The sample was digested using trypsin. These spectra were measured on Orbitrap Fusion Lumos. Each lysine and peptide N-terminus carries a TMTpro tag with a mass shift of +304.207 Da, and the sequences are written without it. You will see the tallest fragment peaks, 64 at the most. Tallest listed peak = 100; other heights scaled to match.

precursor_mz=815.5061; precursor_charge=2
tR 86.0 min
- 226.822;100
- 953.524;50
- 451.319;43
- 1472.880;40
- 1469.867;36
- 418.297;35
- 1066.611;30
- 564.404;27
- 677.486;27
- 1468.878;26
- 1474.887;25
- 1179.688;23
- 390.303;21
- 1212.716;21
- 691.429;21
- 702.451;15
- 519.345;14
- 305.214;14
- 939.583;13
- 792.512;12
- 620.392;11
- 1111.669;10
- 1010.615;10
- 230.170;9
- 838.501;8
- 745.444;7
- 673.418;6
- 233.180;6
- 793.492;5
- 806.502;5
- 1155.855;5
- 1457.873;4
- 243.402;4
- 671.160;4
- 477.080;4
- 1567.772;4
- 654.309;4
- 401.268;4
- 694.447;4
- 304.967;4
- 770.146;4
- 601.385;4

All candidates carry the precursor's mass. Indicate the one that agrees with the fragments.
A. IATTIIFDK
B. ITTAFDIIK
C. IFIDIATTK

B. Matched b and y ion counts: 6 for A, 16 for B and 5 for C.

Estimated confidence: 99%
Ion assignments:
ion	m/z
cleaved tag	305.214
a1	390.303
b1	418.297
y1	451.319
b2	519.345
y2	564.404
b3	620.392
b4-H2O	673.418
y3	677.486
b4	691.429
y4	792.512
precursor-H2O 2+	806.502
b5	838.501
y5	939.583
b6	953.524
y6	1010.615
b7	1066.611
y7	1111.669
b8	1179.688
y8	1212.716